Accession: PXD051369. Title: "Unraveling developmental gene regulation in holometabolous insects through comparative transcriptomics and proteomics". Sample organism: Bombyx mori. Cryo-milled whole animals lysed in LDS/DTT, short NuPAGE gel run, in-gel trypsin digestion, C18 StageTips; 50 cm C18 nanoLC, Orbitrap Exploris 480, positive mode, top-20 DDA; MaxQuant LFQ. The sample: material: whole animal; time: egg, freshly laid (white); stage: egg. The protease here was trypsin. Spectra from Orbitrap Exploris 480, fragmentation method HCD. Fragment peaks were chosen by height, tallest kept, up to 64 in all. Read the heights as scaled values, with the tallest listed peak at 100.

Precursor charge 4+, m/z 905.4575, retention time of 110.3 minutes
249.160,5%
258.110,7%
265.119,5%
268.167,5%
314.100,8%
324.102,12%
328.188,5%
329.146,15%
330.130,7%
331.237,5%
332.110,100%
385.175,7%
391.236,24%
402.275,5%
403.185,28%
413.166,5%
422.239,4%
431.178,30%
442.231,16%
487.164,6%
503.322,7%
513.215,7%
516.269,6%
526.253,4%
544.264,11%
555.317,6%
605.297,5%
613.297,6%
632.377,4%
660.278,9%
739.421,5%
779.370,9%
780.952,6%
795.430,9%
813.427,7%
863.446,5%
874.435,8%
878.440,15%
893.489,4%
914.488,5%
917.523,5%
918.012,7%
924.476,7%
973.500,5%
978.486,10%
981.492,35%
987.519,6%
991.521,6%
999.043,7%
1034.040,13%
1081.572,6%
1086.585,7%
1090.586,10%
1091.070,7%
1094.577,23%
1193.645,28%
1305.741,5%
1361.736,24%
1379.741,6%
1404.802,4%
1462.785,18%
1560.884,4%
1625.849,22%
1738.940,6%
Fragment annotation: 391.236 y3, 613.297 b6, 780.952 y13++, 893.489 y7, 917.523 y16++, 999.043 y17++, 1305.741 y10, 1404.802 y11, 1560.884 y13
Interpretation: NIDGNVGFM[Oxidation]DTLSNQYSSVGVVNK[Carbamidomethyl]LQFNIPFK
Confidence: low
Neutral mass: 3617.801 Da